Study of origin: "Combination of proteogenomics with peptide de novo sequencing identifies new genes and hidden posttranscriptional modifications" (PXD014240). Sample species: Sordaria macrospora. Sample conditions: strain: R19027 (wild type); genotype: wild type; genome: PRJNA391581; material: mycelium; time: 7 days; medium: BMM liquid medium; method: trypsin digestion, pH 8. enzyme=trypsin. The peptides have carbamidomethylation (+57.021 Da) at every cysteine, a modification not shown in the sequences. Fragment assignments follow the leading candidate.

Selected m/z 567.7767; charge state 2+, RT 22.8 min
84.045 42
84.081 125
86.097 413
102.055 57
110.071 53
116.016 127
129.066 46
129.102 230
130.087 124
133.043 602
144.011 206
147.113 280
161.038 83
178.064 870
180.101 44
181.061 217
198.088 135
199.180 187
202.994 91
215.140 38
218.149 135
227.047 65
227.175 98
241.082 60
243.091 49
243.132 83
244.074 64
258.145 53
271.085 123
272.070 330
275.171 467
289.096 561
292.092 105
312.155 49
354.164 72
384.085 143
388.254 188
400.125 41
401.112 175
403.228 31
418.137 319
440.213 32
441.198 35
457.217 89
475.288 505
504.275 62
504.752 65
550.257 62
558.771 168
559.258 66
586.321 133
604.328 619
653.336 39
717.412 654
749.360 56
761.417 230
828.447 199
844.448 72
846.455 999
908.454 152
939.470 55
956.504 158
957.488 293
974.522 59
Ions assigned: y1 147.113, y2 218.149, y3 275.171, y4 388.254, y5 475.288, y6 604.328, y7 717.412, y8 846.455, y9 974.522, b2 289.096, b3 418.137, y1-H2O 129.102, y1-NH3 130.087, y3-NH3 258.145, y6-H2O 586.321, y8-H2O 828.447, y9-H2O 956.504, y9-NH3 957.488, b2-H2O 271.085, b2-NH3 272.070, b3-H2O 400.125, b3-NH3 401.112, a1 133.043, precursor-H2O++ 558.771, precursor-NH3++ 559.258, int GA 129.066, int EL-CO 215.140, int EL 243.132, E-H2O immonium 84.045, K-NH3 immonium 84.081, L/I immonium 86.097, E immonium 102.055
Top hit: CQELESLGAK [99%]
Chemical formula: C46H79N13O18S
Monoisotopic mass: 1133.5387 Da
Error: +0.2 ppm
Bond coverage: 9 of 9
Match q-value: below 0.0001
Source protein: NmrA-like domain-containing protein (SMACR_07352, A0A8S8ZP32)
Residues: 47-56
Taxon: Sordaria macrospora
Order taken from the database: none